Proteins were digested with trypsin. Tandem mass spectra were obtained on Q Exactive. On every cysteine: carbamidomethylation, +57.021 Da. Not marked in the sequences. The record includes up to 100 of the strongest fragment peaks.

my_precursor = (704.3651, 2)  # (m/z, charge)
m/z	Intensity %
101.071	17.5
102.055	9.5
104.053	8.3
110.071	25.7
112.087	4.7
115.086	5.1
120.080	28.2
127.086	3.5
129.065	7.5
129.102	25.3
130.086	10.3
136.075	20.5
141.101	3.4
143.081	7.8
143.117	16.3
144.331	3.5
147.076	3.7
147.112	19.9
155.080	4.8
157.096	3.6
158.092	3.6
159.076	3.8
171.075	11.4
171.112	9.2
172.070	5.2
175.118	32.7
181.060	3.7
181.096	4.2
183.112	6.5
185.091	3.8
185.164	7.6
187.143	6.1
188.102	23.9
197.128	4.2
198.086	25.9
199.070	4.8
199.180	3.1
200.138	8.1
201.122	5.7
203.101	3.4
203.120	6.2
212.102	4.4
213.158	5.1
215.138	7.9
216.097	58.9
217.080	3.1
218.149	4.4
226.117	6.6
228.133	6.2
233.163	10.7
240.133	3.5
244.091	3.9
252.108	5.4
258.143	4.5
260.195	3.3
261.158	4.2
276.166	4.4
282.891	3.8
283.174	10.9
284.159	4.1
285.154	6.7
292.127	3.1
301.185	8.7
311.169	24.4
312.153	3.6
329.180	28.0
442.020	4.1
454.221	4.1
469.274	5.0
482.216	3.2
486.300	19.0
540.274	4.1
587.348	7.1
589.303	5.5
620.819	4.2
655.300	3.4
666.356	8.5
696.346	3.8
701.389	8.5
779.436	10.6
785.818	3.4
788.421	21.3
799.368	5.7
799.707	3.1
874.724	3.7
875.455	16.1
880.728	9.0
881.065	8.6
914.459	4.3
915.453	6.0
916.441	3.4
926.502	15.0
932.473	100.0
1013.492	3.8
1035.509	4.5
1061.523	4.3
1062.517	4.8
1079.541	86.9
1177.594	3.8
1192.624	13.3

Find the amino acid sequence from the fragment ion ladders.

Neutral precursor mass: 1406.716 Da, from m/z 704.3651 at charge 2+.

y series (read from the C-terminus; start 19.018, water plus a proton):
y1 175.118: +156.100 = R
y2 276.166: +101.048 = T
y4 486.300: +210.134 = a mass that would fit L/I + P
y5 587.348: +101.048 = T
y6 701.389: +114.041 = N
y7 788.421: +87.032 = S
y8 875.455: +87.034 = S
y9 932.473: +57.018 = G
y10 1079.541: +147.068 = F
y11 1192.624: +113.083 = L/I
Delta mass, final y ion to intact peptide (MH+): 215.10 = a mass that would fit N + T, or Q + S

The b series goes from the N-terminus, and its starting value is a proton (1.007):
b2 216.097: +215.090 = a mass that would fit N + T, or Q + S
b3 329.180: +113.083 = L/I

These singly charged ions give only part of the sequence: [215.090]LFGSSNT[210.134]TR. Any L could be I.

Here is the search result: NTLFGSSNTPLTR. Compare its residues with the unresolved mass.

215.090 = NT (calculated 215.091)
210.134 = PL (calculated 210.137)
Peptide mass: 1406.715 Da (calculated).

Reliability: 99%
Peaks accounted for:
mz,ion
112.087,R-NH3 immonium
120.080,F immonium
158.092,y1-NH3
175.118,y1
187.143,TL-CO internal
188.102,a2
197.128,TL-H2O internal
198.086,b2-H2O
199.070,b2-NH3
215.138,TL internal
216.097,b2
233.163,LF-CO internal
261.158,LF internal
276.166,y2
292.127,FGS internal
301.185,a3
311.169,b3-H2O
312.153,b3-NH3
329.180,b3
469.274,y4-NH3
486.300,y4
540.274,y10^2+
587.348,y5
701.389,y6
788.421,y7
875.455,y8
914.459,y9-H2O
915.453,y9-NH3
932.473,y9
1061.523,y10-H2O
1062.517,y10-NH3
1079.541,y10
1192.624,y11